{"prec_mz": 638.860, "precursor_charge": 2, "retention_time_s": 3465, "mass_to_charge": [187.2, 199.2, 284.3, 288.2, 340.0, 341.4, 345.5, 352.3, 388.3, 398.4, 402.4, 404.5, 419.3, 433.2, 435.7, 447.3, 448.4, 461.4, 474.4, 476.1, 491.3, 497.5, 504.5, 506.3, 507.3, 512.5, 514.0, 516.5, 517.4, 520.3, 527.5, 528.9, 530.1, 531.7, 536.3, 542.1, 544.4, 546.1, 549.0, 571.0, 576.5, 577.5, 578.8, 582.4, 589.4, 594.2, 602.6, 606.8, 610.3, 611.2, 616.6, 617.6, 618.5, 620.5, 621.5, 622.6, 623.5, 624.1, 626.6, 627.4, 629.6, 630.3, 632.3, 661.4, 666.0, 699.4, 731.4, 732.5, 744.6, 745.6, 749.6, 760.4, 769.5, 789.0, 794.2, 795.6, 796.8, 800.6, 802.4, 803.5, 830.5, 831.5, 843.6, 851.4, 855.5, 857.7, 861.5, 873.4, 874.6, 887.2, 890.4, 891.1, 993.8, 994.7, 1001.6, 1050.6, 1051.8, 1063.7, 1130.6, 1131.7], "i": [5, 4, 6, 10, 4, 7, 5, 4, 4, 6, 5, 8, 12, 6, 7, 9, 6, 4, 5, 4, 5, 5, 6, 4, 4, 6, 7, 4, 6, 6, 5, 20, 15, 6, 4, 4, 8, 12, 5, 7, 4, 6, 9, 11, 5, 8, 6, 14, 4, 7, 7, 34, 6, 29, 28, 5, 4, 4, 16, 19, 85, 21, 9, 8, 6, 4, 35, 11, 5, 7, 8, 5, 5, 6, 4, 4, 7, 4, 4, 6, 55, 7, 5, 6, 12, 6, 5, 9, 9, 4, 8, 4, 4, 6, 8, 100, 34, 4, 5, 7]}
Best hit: LIGYVN(+0.98)VIQEK (99%)
Chemical formula: C59H97N13O18
Explained intensity: 42%
Backbone bonds with an ion: 10 of 10
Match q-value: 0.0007
Protein match: Elongation factor G (SAMN02745229_02341, A0A1M5ZJ88)
Residues: 171-181
Species: Butyrivibrio fibrisolvens
Observed mass: 1275.705 Da
Peak identities:
404.5	y3
517.4	y4
731.4	y6
830.5	y7
1050.6	y9
582.4	y10^2
284.3	b3
447.3	b4
661.4	b6
760.4	b7
873.4	b8
1001.6	b9
1130.6	b10
855.5	b8-18
199.2	a2
419.3	a4
629.6	parent-18^2
732.5	y6 13C
831.5	y7 13C
1051.8	y9 13C

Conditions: For digestion, trypsin was used. Fragmentation method: CID. MS2 resolution: low (0.5 m/z tolerance).